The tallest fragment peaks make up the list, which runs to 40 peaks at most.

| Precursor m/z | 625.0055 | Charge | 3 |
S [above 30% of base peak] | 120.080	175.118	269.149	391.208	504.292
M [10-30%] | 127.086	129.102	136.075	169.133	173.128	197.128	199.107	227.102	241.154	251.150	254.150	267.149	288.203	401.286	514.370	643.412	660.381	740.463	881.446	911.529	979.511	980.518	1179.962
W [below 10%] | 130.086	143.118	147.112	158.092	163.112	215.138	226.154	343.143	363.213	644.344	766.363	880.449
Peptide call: (+26)-NLHIPTMENGPELILR (90%)
Theoretical neutral mass: 1871.9928 Da
Matched intensity: 38%
Bond coverage: 10 of 15
From protein: Branched-chain-amino-acid aminotransferase, mitochondrial (BCAT2, O15382)
Measured neutral mass: 1871.995 Da
Residues the ladder does not order: N1-L2, P5-E8, N9-G10
Fragment matches:
391.21,b3
175.12,y1
504.29,b4
514.37,y4
911.53,y8
643.41,y5
740.46,y6
401.29,y3
288.20,y2
254.15,b2
158.09,y1-NH3
363.21,a3
226.15,a2

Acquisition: The sample was sourced from Homo sapiens. Sample conditions: strain: OCI-AML5; material: cells. Protein cleavage by trypsin. Instrument: Q Exactive HF, HCD.